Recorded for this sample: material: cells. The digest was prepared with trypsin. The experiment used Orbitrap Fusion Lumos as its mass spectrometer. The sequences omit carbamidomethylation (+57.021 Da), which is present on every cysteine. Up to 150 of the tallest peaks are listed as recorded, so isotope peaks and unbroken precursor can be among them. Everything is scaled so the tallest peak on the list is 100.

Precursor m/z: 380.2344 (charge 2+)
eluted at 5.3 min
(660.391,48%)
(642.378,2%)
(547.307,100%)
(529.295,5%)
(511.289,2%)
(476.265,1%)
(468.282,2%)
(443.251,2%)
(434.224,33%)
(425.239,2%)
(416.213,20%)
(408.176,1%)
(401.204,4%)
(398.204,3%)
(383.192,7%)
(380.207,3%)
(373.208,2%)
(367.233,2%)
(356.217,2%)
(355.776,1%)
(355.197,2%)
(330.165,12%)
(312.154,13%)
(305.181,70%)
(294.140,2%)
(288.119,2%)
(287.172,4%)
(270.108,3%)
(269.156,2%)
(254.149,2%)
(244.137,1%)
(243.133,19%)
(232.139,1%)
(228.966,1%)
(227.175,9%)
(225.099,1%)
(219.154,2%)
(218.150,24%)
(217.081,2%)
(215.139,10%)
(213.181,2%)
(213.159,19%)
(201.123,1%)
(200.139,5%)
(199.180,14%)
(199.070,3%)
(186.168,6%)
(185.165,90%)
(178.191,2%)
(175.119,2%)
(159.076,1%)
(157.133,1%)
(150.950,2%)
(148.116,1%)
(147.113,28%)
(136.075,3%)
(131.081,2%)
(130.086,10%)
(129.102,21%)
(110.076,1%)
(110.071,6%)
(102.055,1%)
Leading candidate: VLLESAK
How sure: 99%
Other candidates: none close
Modified residues: none | Mass error: +0.6 ppm | Backbone bonds with an ion: 6 of 6
Peak annotations: 102.055 = immonium E | 129.102 = y1-H2O | 130.086 = y1-NH3 | 131.081 = int(SA-CO) | 147.113 = y1 | 148.116 = y1 M+1 | 159.076 = int(SA) | 185.165 = a2 | 186.168 = a2 M+1 | 199.070 = int(ES-H2O) | 199.180 = int(LL-CO) | 200.139 = y2-H2O | 201.123 = y2-NH3 | 213.159 = b2 | 215.139 = int(LE-CO) | 217.081 = int(ES) | 218.150 = y2 | 219.154 = y2 M+1 | 227.175 = int(LL) | 243.133 = int(LE) | 244.137 = int(LE) M+1 | 270.108 = int(ESA-H2O) | 287.172 = y3-H2O | 288.119 = int(ESA) | 305.181 = y3 | 312.154 = int(LES-H2O) | 330.165 = int(LES) | 356.217 = int(LLE) | 401.204 = int(LESA) | 416.213 = y4-H2O | 434.224 = y4 | 443.251 = int(LLES) | 529.295 = y5-H2O | 547.307 = y5 | 642.378 = y6-H2O | 660.391 = y6